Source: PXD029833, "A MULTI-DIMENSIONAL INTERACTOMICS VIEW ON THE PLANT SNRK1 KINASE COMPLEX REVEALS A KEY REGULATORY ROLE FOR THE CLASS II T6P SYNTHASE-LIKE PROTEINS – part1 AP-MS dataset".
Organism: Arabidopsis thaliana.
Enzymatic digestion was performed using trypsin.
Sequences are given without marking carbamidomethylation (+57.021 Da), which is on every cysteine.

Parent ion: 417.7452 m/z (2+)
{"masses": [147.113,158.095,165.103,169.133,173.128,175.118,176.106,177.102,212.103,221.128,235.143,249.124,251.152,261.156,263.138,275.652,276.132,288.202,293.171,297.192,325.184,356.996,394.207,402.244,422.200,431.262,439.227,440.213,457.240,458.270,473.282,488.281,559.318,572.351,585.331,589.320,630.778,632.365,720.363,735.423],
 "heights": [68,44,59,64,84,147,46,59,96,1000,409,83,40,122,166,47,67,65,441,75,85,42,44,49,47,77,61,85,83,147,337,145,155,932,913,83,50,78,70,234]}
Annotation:
y1: 175.118
y2: 288.202
y3: 402.244
y4: 473.282
y5: 572.351
b2: 263.138
a2: 235.143
Best candidate: VYVANIR (confidence 99%)
Elemental formula: C38H63N11O10 | Precursor error: -0.1 ppm | Share of listed intensity explained: 31% | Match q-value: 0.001 | Neutral mass: 833.476 Da